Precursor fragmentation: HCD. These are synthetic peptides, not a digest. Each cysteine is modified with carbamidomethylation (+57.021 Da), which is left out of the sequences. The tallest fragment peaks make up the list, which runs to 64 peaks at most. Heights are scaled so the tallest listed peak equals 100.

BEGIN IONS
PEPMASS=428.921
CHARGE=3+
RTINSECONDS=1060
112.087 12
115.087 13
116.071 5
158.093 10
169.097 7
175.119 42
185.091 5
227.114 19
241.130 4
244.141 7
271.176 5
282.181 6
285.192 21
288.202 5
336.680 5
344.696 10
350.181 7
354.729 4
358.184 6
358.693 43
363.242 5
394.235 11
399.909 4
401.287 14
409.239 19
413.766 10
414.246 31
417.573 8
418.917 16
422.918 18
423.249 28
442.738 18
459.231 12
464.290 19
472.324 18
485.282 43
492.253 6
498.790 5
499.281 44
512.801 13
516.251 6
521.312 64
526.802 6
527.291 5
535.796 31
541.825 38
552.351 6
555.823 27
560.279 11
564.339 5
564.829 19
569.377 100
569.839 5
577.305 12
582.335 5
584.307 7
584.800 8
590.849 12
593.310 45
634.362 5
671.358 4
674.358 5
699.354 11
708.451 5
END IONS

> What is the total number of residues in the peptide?
11 residues.

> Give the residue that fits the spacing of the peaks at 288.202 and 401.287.
Observed 113.085, residue mass 113.084, matched to leucine or isoleucine (L/I).

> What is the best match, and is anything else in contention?
SRNTTRPALLR 0.99

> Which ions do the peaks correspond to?
112.087 [R-NH3 immonium] | 158.093 [y1-NH3] | 169.097 [int PA] | 175.119 [y1] | 227.114 [b2-NH3] | 244.141 [b2] | 271.176 [y2-NH3] | 282.181 [int PAL] | 285.192 [y5^2] | 288.202 [y2] | 350.181 [b6-NH3^2] | 354.729 [y6-NH3^2] | 358.184 [b3] | 358.693 [b6^2] | 363.242 [y6^2] | 399.909 [y10^3] | 401.287 [y3] | 413.766 [y7^2] | 422.918 [precursor-H2O^3] | 423.249 [precursor-NH3^3] | 442.738 [b8^2] | 459.231 [b4] | 464.290 [y8^2] | 472.324 [y4] | 499.281 [b9^2] | 512.801 [y9-NH3^2] | 521.312 [y9^2] | 552.351 [y5-NH3] | 555.823 [b10^2] | 560.279 [b5] | 569.377 [y5] | 590.849 [y10-NH3^2] | 699.354 [b6-NH3] | 708.451 [y6-NH3]